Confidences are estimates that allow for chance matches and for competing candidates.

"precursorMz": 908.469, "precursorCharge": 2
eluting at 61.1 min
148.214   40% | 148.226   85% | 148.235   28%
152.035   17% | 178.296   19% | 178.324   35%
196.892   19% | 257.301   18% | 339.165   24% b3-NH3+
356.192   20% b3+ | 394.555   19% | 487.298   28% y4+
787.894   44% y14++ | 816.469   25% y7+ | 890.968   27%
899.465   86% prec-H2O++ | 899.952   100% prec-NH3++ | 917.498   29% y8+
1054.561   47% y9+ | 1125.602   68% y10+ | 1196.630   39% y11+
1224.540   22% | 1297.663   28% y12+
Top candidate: QLNYTAAHTSLEQAIR (confidence 0.99)
Formula: C78H126N24O26; Intensity explained: 62%; Measured neutral mass: 1814.923 Da; Stretches of unproven order: Q1-L2, S10-E12, Q13-R16

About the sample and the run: The study's record names Yarrowia lipolytica and Rhodotorula toruloides. Enzymatic digestion was performed using trypsin. Fragmentation used: HCD.